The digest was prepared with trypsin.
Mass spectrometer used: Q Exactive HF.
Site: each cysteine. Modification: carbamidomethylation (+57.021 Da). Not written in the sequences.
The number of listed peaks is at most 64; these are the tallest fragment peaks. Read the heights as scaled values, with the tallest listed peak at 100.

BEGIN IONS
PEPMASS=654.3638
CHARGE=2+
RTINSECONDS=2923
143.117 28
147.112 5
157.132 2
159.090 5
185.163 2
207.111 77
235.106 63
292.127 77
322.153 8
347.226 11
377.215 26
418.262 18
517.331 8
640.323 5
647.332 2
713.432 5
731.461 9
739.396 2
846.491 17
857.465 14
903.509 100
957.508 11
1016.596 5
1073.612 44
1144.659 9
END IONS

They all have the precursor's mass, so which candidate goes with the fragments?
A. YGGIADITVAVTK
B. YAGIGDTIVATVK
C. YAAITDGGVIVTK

(B)

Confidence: high, 99%
Ion assignments:
903.509  y9+
292.127  b3+
207.111  a2+
235.106  b2+
1073.612  y11+
418.262  y4+
846.491  y8+
347.226  y3+
1144.659  y12+
731.461  y7+
517.331  y5+
1016.596  y10+
147.112  y1+